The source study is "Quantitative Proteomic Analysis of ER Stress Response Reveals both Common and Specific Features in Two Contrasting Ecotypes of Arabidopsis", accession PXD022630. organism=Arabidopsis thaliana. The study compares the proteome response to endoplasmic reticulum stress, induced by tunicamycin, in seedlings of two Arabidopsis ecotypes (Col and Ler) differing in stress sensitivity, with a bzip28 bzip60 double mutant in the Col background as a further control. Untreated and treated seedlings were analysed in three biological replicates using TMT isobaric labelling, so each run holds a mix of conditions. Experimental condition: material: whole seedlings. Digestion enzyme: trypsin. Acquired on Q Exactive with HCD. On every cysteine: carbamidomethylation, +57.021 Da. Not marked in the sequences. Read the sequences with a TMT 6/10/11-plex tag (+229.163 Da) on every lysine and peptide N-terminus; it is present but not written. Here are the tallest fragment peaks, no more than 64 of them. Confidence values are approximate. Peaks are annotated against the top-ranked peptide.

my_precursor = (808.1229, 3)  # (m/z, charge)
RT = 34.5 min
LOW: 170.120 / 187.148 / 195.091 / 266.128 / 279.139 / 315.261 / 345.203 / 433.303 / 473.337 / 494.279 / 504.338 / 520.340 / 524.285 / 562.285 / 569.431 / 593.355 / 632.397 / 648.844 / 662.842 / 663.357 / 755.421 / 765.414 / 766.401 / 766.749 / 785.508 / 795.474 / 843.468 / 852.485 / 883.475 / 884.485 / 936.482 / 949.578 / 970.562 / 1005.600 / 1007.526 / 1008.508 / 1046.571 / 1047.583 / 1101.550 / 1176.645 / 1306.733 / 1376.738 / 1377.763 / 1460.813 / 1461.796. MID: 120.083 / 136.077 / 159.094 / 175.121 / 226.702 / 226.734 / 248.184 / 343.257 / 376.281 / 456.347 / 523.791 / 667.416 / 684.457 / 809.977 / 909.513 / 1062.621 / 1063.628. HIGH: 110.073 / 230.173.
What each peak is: y(1) = 376.281; y(2) = 433.303; y(3) = 520.340; y(4) = 667.416; y(6) = 795.474; y(7) = 852.485; y(8) = 909.513; y(9) = 1046.571; y(9)(2+) = 523.791; b(1) = 343.257; b(2) = 456.347; b(3) = 569.431; b(4) = 684.457; b(5) = 785.508; b(7) = 1005.600; b(8) = 1062.621; b(11) = 1376.738; a(1) = 315.261; int HG = 195.091; int GAH = 266.128; immonium H = 110.073; immonium F = 120.083; immonium Y = 136.077; immonium W = 159.094; tag ion = 230.173; y(9)(2+) 13C = 524.285; y(9) 13C = 1047.583; b(8) 13C = 1063.628; b(11) 13C = 1377.763
Sequence: IIIDTYGGWGAHGGGAFSGK (near certain, 99%)
Mass error: +25.7 ppm | Bond coverage: 15 of 19 | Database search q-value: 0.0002